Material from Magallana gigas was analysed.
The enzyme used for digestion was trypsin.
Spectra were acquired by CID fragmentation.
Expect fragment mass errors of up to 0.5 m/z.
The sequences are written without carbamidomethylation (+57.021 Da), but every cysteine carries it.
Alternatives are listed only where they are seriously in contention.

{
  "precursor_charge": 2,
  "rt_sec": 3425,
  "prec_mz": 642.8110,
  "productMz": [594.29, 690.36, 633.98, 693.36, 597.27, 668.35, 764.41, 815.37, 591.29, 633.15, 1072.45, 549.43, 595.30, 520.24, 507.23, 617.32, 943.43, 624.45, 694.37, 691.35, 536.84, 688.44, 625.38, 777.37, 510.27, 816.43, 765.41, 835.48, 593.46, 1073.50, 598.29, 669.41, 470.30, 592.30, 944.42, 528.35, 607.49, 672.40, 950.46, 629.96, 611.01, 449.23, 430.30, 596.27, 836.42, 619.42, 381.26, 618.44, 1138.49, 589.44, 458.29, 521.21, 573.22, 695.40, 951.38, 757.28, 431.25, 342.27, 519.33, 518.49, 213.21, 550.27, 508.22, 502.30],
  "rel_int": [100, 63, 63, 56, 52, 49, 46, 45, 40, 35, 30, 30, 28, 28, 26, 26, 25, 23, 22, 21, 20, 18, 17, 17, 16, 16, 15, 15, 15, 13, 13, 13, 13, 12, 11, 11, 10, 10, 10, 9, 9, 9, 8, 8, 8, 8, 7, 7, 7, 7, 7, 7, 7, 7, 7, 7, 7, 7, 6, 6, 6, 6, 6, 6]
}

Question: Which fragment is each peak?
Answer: 381.26 = y3 +M[Oxidation]SK | 510.27 = y4 +E | 597.27 = y5 +S | 668.35 = y6 +A | 815.37 = y7 +F | 943.43 = y8 +Q | 1072.45 = y9 +E | 536.84 = y9²⁺ | 593.46 = y10²⁺ +L | 213.21 = b2 +VL | 342.27 = b3 +E | 470.30 = b4 +Q | 617.32 = b5 +F | 688.44 = b6 +A | 1138.49 = b10 | 757.28 = b7-H2O | 589.44 = a5 | 633.98 = prec-H2O²⁺ | 598.29 = y5 isotope | 618.44 = b5 isotope | 669.41 = y6 isotope | 816.43 = y7 isotope | 944.42 = y8 isotope | 1073.50 = y9 isotope

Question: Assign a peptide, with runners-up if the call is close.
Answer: VLEQFASEM[Oxidation]SK (99%)